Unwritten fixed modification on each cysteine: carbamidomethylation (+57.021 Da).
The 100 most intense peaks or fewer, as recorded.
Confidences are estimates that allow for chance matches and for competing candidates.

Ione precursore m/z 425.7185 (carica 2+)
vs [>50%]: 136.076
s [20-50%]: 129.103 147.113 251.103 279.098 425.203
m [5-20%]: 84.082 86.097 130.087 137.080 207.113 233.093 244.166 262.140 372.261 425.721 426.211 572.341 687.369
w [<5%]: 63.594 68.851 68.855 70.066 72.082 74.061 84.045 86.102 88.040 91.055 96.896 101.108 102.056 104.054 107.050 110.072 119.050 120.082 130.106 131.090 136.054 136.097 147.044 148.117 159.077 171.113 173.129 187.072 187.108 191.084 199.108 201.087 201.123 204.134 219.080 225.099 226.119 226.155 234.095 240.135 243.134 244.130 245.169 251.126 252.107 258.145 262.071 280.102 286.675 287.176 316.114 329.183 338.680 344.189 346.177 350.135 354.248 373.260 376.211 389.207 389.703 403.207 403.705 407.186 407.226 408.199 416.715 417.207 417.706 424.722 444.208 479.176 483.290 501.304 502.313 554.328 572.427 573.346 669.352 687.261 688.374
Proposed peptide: YN(deam)AEKPK
Estimated probability: 99%
Alternative assignments: none found
Modifications: deamidation on N2
Formula: C38H59N9O13
Precursor error: -0.9 ppm
Share of listed intensity explained: 74%
Protein match: Catalase (Cat, P24270)
Location: 500-506
Precursor neutral mass: 849.422 Da
Order not shown by the fragments: none
Explained peaks: 70.066 [immonium P]; 84.045 [immonium E-H2O]; 84.082 [immonium K-NH3]; 101.108 [immonium K]; 102.056 [immonium E]; 129.103 [y1-H2O]; 130.087 [y1-NH3]; 130.106 [y1-H2O isotope]; 131.090 [y1-NH3 isotope]; 136.076 [immonium Y]; 137.080 [immonium Y isotope]; 147.113 [y1]; 148.117 [y1 isotope]; 159.077 [internal N(deam)A-CO]; 187.072 [internal N(deam)A]; 201.087 [internal AE]; 226.155 [y2-H2O]; 240.135 [internal EK-H2O]; 244.166 [y2]; 245.169 [y2 isotope]; 251.103 [a2]; 252.107 [a2 isotope]; 258.145 [internal EK]; 262.071 [b2-NH3]; 279.098 [b2]; 280.102 [b2 isotope]; 286.675 [y5^2+]; 287.176 [y5^2+ isotope]; 316.114 [internal N(deam)AE]; 329.183 [internal AEK]; 344.189 [y6^2+]; 350.135 [b3]; 354.248 [y3-H2O]; 372.261 [y3]; 373.260 [y3 isotope]; 416.715 [parent-H2O^2+]; 417.207 [parent-NH3^2+]; 417.706 [parent-NH3^2+ isotope]; 425.721 [parent^2+]; 444.208 [internal N(deam)AEK]; 479.176 [b4]; 483.290 [y4-H2O]; 501.304 [y4]; 554.328 [y5-H2O]; 572.341 [y5]; 573.346 [y5 isotope]; 669.352 [y6-H2O]; 687.369 [y6]; 688.374 [y6 isotope]

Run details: Organism: Mus musculus. The study asks how the mRNA-binding protein CLUH organises mitochondrial metabolism in liver cells in response to nutrients. Label-free proteomics compared primary hepatocytes from liver-specific Cluh knockout mice and wild-type littermates, under basal glucose-rich medium and after 2 h of HBSS starvation. Sample details: material: primary hepatocytes; genotype: liver-specific Cluh knockout. Proteolytic enzyme: trypsin. The instrument was Q Exactive, and the fragmentation method was HCD.